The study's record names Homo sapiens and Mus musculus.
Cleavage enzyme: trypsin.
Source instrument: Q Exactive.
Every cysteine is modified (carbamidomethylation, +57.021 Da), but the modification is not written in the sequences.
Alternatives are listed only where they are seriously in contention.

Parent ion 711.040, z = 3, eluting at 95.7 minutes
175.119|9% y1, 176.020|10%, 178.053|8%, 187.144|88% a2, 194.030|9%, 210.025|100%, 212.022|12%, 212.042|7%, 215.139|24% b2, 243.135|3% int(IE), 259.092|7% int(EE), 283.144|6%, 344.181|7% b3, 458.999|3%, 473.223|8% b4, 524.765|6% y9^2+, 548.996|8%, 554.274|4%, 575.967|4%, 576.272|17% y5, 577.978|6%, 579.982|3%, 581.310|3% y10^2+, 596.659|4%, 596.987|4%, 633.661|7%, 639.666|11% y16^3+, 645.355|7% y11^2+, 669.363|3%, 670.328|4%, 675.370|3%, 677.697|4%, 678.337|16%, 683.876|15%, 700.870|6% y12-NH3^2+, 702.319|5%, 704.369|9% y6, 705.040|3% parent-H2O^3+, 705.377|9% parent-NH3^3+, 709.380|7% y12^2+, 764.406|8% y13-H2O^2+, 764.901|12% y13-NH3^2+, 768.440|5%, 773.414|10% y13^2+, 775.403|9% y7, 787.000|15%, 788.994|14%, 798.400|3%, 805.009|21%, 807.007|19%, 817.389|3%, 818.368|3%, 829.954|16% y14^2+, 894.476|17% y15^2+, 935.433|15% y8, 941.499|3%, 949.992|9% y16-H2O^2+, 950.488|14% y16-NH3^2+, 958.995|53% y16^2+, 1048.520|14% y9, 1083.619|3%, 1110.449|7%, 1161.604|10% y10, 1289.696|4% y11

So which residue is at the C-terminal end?
R, arginine.

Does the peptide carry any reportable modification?
No, none to report.

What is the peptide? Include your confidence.
TIEELQQKILCAKSENAR
Confidence in the match: highly likely
Also possible: none